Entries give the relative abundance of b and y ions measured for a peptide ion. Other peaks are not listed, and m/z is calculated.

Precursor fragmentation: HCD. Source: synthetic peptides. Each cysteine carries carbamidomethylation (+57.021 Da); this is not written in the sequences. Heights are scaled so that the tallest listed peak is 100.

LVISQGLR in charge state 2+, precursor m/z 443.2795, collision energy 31
• mz[175.119] = 33 "y1"
• mz[213.160] = 34 "b2"
• mz[280.661] = 1 "y5(2+)"
• mz[288.203] = 12 "y2"
• mz[326.244] = 2 "b3"
• mz[337.203] = 3 "y6(2+)"
• mz[345.224] = 5 "y3"
• mz[473.283] = 10 "y4"
• mz[560.315] = 38 "y5"
• mz[598.356] = 1 "b6"
• mz[673.399] = 100 "y6"
• mz[772.468] = 8 "y7"

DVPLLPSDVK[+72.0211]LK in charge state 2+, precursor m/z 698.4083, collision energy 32
• mz[147.113] = 8 "y1"
• mz[215.103] = 8 "b2"
• mz[260.197] = 2 "y2"
• mz[312.155] = 20 "b3"
• mz[425.239] = 12 "b4"
• mz[429.750] = 7 "y7(2+)"
• mz[460.313] = 6 "y3"
• mz[486.292] = 5 "y8(2+)"
• mz[538.324] = 4 "b5"
• mz[559.381] = 6 "y4"
• mz[591.361] = 12 "y10(2+)"
• mz[625.356] = 1 "b11(2+)"
• mz[640.895] = 1 "y11(2+)"
• mz[674.408] = 2 "y5"
• mz[722.408] = 1 "b7"
• mz[761.440] = 4 "y6"
• mz[858.493] = 100 "y7"
• mz[971.577] = 19 "y8"
• mz[1084.661] = 6 "y9"
• mz[1181.714] = 5 "y10"

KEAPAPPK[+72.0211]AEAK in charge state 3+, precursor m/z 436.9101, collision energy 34
• mz[147.113] = 100 "y1"
• mz[218.150] = 40 "y2"
• mz[258.145] = 17 "b2"
• mz[329.182] = 72 "b3"
• mz[406.729] = 27 "y7(2+)"
• mz[426.235] = 25 "b4"
• mz[497.272] = 83 "b5"
• mz[618.346] = 23 "y5"
• mz[715.398] = 93 "y6"
• mz[812.451] = 24 "y7"

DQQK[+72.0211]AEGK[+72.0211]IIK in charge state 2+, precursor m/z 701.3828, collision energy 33
• mz[147.113] = 41 "y1"
• mz[244.093] = 50 "b2"
• mz[260.197] = 26 "y2"
• mz[372.151] = 21 "b3"
• mz[373.281] = 14 "y3"
• mz[515.811] = 2 "y8(2+)"
• mz[572.267] = 12 "b4"
• mz[573.397] = 4 "y4"
• mz[579.840] = 5 "y9(2+)"
• mz[759.461] = 35 "y6"
• mz[830.498] = 100 "y7"
• mz[1030.614] = 45 "y8"
• mz[1158.673] = 17 "y9"

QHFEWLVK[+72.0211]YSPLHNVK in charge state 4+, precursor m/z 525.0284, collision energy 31
• mz[147.113] = 100 "y1"
• mz[246.181] = 16 "y2"
• mz[266.125] = 14 "b2"
• mz[305.687] = 15 "y5(2+)"
• mz[354.214] = 46 "y6(2+)"
• mz[360.224] = 23 "y3"
• mz[397.730] = 25 "y7(2+)"
• mz[419.571] = 17 "y10(3+)"
• mz[457.266] = 31 "y11(3+)"
• mz[464.231] = 26 "b10(3+)"
• mz[470.737] = 10 "b7(2+)"
• mz[497.283] = 64 "y4"
• mz[542.236] = 13 "b4"
• mz[562.307] = 3 "y13(3+)"
• mz[579.319] = 79 "y9(2+)"
• mz[610.367] = 63 "y5"
• mz[628.854] = 47 "y10(2+)"
• mz[652.327] = 8 "b9(2+)"
• mz[707.420] = 58 "y6"
• mz[794.452] = 49 "y7"
• mz[841.399] = 35 "b6"
• mz[926.462] = 9 "b14(2+)"
• mz[957.515] = 65 "y8"

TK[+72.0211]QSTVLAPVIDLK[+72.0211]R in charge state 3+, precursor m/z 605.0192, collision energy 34
• mz[175.119] = 29 "y1"
• mz[302.171] = 9 "b2"
• mz[302.177] = 9 "y4(2+)"
• mz[375.235] = 6 "y2"
• mz[430.230] = 9 "b3"
• mz[456.779] = 29 "y7(2+)"
• mz[488.319] = 23 "y3"
• mz[492.298] = 3 "y8(2+)"
• mz[517.262] = 3 "b4"
• mz[603.346] = 27 "y4"
• mz[618.309] = 5 "b5"
• mz[716.430] = 68 "y5"
• mz[717.378] = 16 "b6"
• mz[815.499] = 26 "y6"
• mz[830.462] = 4 "b7"
• mz[912.551] = 100 "y7"
• mz[983.588] = 14 "y8"
• mz[1096.672] = 4 "y9"